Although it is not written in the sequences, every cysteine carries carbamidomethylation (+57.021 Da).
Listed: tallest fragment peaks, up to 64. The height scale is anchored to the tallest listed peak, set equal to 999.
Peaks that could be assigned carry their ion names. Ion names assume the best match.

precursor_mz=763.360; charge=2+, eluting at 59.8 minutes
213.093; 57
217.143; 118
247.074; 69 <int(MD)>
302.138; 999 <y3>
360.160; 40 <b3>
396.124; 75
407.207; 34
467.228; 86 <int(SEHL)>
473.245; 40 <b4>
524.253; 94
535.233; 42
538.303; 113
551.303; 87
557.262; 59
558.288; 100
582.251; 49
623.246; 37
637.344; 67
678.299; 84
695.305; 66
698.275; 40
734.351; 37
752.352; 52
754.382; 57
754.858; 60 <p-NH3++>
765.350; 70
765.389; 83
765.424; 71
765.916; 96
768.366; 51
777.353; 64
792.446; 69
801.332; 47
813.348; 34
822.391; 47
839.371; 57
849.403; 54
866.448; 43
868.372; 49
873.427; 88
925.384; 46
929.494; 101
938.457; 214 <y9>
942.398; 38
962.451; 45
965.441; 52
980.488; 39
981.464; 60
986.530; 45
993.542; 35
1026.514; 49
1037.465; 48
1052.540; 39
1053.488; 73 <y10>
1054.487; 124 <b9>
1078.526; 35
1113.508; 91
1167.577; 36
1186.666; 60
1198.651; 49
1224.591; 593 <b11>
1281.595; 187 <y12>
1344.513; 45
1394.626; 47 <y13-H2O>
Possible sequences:
#1 LMDIDSEHLGIPDA (probable)
Modifications: none
Intensity explained: 45%
Bonds covered: 6 of 13
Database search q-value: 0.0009

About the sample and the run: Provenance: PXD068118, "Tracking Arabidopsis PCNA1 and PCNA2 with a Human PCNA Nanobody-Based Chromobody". The sample derives from Arabidopsis thaliana. Enzymatic digestion was performed using trypsin. Instrument used: timsTOF Pro 2.